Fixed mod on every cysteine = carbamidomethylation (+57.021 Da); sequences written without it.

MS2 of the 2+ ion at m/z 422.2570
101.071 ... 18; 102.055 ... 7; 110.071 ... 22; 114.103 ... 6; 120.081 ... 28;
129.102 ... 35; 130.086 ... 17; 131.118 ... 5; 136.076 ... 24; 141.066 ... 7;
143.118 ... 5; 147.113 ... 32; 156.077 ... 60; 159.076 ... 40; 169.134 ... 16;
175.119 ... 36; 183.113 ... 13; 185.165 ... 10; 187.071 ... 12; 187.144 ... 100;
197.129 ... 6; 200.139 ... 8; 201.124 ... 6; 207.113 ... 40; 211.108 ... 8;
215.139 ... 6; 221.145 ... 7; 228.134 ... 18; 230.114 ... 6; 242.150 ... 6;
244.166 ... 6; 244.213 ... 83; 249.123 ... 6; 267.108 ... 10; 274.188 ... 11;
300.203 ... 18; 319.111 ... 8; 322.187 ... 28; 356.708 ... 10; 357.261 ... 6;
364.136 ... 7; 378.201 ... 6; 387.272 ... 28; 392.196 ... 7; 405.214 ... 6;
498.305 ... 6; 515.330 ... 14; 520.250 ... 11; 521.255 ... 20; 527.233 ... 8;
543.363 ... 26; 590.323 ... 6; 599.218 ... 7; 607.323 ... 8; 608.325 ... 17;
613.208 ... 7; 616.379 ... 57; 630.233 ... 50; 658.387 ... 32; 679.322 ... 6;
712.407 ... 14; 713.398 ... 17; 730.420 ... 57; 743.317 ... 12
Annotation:
mz,ion
175.12,y1
274.19,y2
387.27,y3
515.33,y4
616.38,y5
730.42,y6
228.13,b2
498.31,y4-NH3
712.41,y6-H2O
713.40,y6-NH3
356.71,y6-H2O^2+
211.11,b2-NH3
200.14,a2
101.07,Q immonium
Putative peptide: INTQIVR
Certainty: almost certain
Mods: none
Elemental formula: C36H66N12O11
Calculated mass: 842.4974 Da
Matched intensity: 25%
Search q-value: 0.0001
From protein: Pep3/Vps18 beta-propeller domain-containing protein (EHI_040650, C4M5P4)
Protein's organism: Entamoeba histolytica
Measured neutral mass: 842.499 Da
Residues whose order the peaks leave open: none

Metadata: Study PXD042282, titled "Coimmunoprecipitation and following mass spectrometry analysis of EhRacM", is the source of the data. The sample originates from Entamoeba histolytica HM-1:IMSS. Recorded for this sample: strain: HM-1:IMSS; material: trophozoites; genotype: empty vector (pEhEx-HA mock); treatment: DSP crosslinking; medium: BIS medium; extract: anti-HA co-immunoprecipitation eluate. Proteolysis was carried out with trypsin. Analysis was carried out on Orbitrap Fusion Lumos.